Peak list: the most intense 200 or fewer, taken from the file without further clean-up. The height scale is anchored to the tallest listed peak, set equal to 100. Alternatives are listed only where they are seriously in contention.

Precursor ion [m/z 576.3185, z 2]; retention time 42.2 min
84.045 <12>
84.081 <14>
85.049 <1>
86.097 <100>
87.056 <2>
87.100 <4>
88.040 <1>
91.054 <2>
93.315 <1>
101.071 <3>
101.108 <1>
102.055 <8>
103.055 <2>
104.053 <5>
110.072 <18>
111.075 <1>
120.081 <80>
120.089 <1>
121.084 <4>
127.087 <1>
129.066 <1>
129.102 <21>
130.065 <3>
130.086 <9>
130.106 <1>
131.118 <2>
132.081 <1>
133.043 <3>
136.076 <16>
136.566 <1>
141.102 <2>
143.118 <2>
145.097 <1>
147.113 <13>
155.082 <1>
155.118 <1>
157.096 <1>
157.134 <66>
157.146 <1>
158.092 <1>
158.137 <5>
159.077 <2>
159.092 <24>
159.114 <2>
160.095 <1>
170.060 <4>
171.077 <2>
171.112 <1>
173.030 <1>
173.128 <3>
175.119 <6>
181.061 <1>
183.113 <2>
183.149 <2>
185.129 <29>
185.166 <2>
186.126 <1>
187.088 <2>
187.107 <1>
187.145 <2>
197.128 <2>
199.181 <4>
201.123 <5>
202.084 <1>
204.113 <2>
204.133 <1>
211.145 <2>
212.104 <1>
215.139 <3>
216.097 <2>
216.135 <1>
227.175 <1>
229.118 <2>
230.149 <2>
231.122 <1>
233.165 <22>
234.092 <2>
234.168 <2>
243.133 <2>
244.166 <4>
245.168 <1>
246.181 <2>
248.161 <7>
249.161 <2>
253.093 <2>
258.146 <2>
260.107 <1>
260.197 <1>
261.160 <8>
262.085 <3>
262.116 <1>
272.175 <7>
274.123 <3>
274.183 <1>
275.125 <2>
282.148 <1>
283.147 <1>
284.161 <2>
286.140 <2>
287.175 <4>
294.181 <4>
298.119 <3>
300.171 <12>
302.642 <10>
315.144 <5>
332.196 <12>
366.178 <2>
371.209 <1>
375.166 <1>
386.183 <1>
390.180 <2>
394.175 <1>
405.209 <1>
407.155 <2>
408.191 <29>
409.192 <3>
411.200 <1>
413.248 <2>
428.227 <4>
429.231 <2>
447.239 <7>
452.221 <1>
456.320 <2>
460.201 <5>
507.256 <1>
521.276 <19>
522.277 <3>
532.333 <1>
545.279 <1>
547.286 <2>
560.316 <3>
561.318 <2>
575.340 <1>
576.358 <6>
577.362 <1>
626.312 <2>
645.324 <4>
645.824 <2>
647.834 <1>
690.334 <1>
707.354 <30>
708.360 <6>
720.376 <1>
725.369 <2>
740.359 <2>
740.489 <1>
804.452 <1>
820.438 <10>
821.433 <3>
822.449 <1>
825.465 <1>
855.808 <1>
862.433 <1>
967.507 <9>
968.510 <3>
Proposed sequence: AIFLWLC[Carbamidomethyl]TK (99%)
Elemental formula: C56H86N12O12S | Calculated mass: 1150.6209 Da | Precursor error: +1.4 ppm | Explained intensity: 68% | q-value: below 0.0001 | Residues whose order the peaks leave open: A1-I2
Annotated peaks: Imm-K-NH3 = 84.081, Imm-L/I = 86.097, Imm-L/I 13C = 87.100, Imm-K = 101.108, Imm-F = 120.081, Imm-F 13C = 121.084, y1-H2O = 129.102, y1-NH3 = 130.086, y1-H2O 13C = 130.106, Imm-C(cam) = 133.043, y1 = 147.113, a2 = 157.134, a2 13C = 158.137, Imm-W = 159.092, Imm-W 13C = 160.095, b2 = 185.129, y2-H2O = 230.149, int. IF-CO = 233.165, int. C[Carbamidomethyl]T-CO = 234.092, int. IF-CO 13C = 234.168, y2 = 248.161, y2 13C = 249.161, int. IF = 261.160, int. C[Carbamidomethyl]T = 262.085, int. LW-CO = 272.175, int. LC[Carbamidomethyl] = 274.123, int. LW = 300.171, b3 = 332.196, y3-H2O = 390.180, y3 = 408.191, y3 13C = 409.192, int. FLW = 447.239, int. WLC[Carbamidomethyl] = 460.201, y4 = 521.276, y4 13C = 522.277, y5-NH3 = 690.334, y5 = 707.354, y5 13C = 708.360, y6 = 820.438, y7 = 967.507, y7 13C = 968.510

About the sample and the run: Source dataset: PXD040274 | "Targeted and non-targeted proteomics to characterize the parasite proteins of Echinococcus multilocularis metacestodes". Derived from Echinococcus multilocularis. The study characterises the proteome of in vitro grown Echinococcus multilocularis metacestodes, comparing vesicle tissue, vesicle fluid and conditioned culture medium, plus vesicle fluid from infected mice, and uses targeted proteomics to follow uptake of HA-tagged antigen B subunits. The peptides come from proteins digested with trypsin. Dissociation method: HCD.